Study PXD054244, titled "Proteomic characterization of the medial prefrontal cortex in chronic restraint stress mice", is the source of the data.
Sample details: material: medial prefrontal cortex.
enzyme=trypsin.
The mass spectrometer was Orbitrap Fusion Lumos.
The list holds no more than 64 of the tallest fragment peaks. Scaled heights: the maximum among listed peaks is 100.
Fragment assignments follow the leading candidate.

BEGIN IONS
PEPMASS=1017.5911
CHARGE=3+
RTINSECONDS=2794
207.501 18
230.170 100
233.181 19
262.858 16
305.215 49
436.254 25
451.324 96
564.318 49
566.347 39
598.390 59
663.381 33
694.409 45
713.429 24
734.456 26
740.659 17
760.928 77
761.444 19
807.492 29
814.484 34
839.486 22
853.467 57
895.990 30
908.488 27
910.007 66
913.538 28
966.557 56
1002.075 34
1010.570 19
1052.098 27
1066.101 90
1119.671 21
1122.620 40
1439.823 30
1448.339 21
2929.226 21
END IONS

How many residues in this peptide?
It has 18 residues.

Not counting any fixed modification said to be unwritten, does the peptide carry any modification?
Yes. To report: a TMTpro tag on the N-terminus, a TMTpro tag on K6 and a TMTpro tag on K18.

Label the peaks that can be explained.
y1+ +K[TMTpro] (451.324) | y2+ +D (566.347) | y3+ +Q (694.409) | y4+ +I (807.492) | y7+ +AQL (1119.671) | b7++ (760.928) | b9++ +NA (853.467) | b10++ +L (910.007) | b11++ +L (966.557) | b12++ +A (1002.075) | b13++ +Q (1066.101) | y12-H2O++ (814.484) | b3-H2O+ (663.381) | whole tag (305.215)

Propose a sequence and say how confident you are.
[TMTpro]-YRGEYK[TMTpro]DNALLAQLIQDK[TMTpro] (confidence 99%)